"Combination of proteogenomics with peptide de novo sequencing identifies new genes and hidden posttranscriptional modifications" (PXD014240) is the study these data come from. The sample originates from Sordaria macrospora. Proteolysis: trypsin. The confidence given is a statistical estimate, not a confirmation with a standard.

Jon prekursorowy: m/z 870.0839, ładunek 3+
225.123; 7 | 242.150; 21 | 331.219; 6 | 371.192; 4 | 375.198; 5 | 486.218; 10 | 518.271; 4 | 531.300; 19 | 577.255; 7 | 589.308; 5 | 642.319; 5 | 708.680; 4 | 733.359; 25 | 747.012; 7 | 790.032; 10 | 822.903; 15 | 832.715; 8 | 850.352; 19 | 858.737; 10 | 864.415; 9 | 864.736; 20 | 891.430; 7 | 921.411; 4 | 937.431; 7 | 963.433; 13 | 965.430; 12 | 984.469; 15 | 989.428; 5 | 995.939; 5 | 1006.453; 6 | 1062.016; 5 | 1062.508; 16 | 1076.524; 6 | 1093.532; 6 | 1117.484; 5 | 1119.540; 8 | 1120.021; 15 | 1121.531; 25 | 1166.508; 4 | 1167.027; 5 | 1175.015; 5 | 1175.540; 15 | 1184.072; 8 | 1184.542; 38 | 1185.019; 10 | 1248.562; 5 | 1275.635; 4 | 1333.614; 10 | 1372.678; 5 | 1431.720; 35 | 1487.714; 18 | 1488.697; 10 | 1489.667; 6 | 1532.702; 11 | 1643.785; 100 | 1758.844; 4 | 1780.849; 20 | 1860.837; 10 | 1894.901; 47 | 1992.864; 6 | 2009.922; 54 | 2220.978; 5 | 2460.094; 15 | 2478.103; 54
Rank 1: IQEDIDNHPDAQLISADSDAERR
ID confidence: confident
Alternatives: none
Elemental formula: C106H170N34O43; Share of listed intensity explained: 52%; Bonds covered: 13 of 22; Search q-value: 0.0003; Protein match: Actin cytoskeleton-regulatory complex protein PAN1 (SMACR_05347, A0A8S8ZSI4); Residues: 719-741; Protein's organism: Sordaria macrospora; Precursor neutral mass: 2607.230 Da
Peak annotations: 225.12 is b2-NH3, 242.15 is b2, 331.22 is y2, 371.19 is b3, 486.22 is b4, 531.30 is y4, 733.36 is y6, 937.43 is a8, 965.43 is b8, 989.43 is y9-NH3, 1006.45 is y9, 1062.02 is y19 2+, 1119.54 is y10, 1175.54 is y21-NH3 2+, 1431.72 is y13, 1643.79 is y15, 1780.85 is y16, 1894.90 is y17, 2009.92 is y18, 2478.10 is y22-NH3